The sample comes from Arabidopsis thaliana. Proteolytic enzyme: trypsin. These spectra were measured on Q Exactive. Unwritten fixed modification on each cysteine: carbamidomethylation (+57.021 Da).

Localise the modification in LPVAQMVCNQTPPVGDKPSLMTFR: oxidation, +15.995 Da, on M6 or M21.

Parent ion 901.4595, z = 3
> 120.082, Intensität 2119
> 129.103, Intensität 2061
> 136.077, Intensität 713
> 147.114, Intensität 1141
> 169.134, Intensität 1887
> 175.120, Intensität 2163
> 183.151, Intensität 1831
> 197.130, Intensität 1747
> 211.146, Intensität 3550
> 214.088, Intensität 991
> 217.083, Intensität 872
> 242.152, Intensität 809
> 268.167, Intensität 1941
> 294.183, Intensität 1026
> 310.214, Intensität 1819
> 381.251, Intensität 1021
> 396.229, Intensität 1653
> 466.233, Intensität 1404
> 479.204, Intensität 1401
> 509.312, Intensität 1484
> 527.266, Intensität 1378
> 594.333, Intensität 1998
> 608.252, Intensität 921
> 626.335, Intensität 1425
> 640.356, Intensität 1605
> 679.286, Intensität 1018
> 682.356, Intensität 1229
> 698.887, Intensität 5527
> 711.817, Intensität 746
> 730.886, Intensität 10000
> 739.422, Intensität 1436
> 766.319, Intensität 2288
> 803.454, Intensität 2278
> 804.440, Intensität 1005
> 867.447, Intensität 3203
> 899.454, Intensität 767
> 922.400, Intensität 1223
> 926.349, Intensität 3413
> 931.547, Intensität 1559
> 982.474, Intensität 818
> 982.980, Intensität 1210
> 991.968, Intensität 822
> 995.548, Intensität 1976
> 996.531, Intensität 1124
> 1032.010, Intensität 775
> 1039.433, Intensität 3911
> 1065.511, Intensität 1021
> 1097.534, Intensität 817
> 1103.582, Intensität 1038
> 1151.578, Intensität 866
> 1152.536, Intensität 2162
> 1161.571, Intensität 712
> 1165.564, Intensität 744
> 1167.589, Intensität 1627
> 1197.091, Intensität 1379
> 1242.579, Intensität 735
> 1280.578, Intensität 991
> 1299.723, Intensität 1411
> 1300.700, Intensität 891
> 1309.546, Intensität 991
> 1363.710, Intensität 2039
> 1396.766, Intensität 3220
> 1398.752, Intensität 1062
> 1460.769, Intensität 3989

What is seen for y13 2+ at 730.886, y7 at 867.447 and y13 at 1460.769 fits M21 and does not fit M6. M21 is the site: LPVAQMVCNQTPPVGDKPSLM[Oxidation]TFR.

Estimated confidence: 0.99
Labelled peaks: imm. F 120.08 | PV-CO internal 169.13 | y1 175.12 | a2 183.15 | PV internal 197.13 | b2 211.15 | PVA internal 268.17 | PPV internal 294.18 | b3 310.21 | b4 381.25 | PVAQ internal 396.23 | PPVGD internal 466.23 | b5 509.31 | PVAQM internal 527.27 | PPVGDK internal 594.33 | PVAQMV internal 626.34 | b6 640.36 | y12 2+ 682.36 | y13-CH4SO 2+ 698.89 | y13 2+ 730.89 | b7 739.42 | y7 867.45 | b8 899.45 | y8-CH4SO 931.55 | y17 2+ 982.47 | y17 2+ isotope 982.98 | y8 995.55 | y18 2+ 1032.01 | y19 2+ 1097.53 | y20 2+ 1161.57 | y10 1167.59 | y21 2+ 1197.09 | y12 1363.71 | y13-CH4SO 1396.77 | y13 1460.77